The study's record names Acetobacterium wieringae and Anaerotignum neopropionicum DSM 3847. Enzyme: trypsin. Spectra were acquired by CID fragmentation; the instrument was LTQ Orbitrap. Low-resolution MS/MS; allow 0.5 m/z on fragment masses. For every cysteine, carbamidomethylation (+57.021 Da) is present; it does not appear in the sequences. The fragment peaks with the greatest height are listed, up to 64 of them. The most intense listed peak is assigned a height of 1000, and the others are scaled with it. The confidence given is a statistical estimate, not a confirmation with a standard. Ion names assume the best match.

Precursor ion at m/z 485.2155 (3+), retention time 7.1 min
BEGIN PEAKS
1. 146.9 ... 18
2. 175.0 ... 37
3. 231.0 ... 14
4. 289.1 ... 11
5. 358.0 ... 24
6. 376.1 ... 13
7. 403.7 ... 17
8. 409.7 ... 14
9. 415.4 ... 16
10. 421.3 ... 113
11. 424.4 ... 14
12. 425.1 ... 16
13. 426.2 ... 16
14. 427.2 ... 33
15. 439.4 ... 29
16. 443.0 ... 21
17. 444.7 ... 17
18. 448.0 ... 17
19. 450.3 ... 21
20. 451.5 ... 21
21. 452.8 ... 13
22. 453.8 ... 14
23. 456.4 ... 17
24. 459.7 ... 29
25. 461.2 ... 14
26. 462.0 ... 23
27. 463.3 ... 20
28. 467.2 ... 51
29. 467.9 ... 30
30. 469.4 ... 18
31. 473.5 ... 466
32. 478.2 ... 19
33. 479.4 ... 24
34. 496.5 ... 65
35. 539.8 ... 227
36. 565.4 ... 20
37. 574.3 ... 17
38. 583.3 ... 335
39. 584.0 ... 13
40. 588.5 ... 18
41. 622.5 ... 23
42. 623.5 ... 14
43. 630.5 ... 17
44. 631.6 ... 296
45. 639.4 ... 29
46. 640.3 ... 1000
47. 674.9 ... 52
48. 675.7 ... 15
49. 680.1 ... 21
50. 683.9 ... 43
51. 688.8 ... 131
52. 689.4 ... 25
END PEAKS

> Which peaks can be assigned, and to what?
439.4 = y8^2+; 496.5 = y9^2+; 539.8 = y10^2+; 583.3 = y11^2+; 683.9 = y13^2+; 421.3 = y12-H2O^3+; 640.3 = y12^2+ or b13^2+; 479.4 = prec-H2O^3+

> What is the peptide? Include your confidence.
SSNSSNASSGDRER (prob. 0.99)

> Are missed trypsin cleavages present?
No cut occurred after R12, so the count is 1.

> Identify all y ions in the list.
y8, y9, y10, y11 and y13.

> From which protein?
4-hydroxy-3-methylbut-2-enyl diphosphate reductase (ispH, A0A1F2PHE8, Acetobacterium wieringae), residues 684 to 697.

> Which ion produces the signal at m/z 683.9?
The peak at m/z 683.9 comes from y13^2+, that is, the last 13 residues (SNSSNASSGDRER), charge 2+.